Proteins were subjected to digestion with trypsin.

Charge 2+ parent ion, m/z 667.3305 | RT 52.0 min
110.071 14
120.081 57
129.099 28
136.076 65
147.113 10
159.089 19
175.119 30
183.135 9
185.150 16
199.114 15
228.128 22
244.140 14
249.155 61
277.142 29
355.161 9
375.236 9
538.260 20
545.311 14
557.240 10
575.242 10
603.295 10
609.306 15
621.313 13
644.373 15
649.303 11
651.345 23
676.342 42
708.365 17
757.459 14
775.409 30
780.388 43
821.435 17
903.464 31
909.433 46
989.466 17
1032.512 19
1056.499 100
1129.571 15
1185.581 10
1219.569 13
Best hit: FGPEQVWDSIR
Probability: 99%
Precursor error: +0.1 ppm
Observed mass: 1332.646 Da
Residues the ladder does not order: F1-G2, W7-D8, S9-I10
What each peak is:
y1+ 175.119
y3+ 375.236
y5+ 676.342
y6+ 775.409
y7+ 903.464
y8+ 1032.512
y9+ 1129.571
PEQ internal 355.161
immonium F 120.081
Probably co-isolated: LYFEELSFER (2+, m/z 666.83): y4+ 538.260, y5+ 651.345, y6+ 780.388, y7+ 909.433, y8+ 1056.499, y9+ 1219.569